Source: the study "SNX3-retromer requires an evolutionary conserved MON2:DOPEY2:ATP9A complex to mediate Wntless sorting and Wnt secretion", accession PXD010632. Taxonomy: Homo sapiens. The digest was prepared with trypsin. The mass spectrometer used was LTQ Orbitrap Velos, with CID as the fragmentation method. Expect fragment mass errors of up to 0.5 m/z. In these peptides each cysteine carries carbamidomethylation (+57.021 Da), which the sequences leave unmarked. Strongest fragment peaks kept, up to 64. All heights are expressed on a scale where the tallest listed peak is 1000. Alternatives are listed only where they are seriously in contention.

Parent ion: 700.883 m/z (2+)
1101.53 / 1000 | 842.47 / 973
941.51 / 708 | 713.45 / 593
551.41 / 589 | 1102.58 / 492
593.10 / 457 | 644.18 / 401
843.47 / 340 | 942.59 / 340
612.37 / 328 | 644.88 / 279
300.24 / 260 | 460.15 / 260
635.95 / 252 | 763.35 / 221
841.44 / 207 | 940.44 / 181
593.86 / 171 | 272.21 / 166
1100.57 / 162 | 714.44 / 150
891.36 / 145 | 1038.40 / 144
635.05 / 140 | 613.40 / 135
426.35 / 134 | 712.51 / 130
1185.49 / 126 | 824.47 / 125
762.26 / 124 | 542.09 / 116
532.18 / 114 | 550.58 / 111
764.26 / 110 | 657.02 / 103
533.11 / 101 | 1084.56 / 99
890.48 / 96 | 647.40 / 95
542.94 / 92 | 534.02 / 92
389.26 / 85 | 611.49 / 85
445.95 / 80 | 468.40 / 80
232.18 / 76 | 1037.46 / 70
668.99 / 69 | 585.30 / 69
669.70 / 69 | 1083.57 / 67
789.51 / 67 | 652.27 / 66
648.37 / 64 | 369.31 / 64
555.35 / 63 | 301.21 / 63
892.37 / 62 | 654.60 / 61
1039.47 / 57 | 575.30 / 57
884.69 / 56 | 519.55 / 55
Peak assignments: {"426.35": "y3 +IK(+4.03)R(+6.02)", "555.35": "y4 +E", "612.37": "y5 +G", "713.45": "y6 +T", "842.47": "y7 +E", "941.51": "y8 +V", "1101.53": "y9 +C", "551.41": "y9 2+", "644.18": "y10 2+ +W", "300.24": "b2 +LW", "460.15": "b3 +C", "789.51": "b6 +VET", "824.47": "y7-H2O", "1083.57": "y9-H2O", "1084.56": "y9-NH3", "272.21": "a2", "613.40": "y5 M+1", "714.44": "y6 M+1", "843.47": "y7 M+1", "942.59": "y8 M+1", "1102.58": "y9 M+1"}
Match: LWCVETGEIK(+4.03)R(+6.02)
Match probability: 0.99
Competing matches: none found
Modified residues: a SILAC label on K10 and a heavy SILAC label on R11 | Matched intensity: 59% | Bond coverage: 8 of 10 | Taxon: Homo sapiens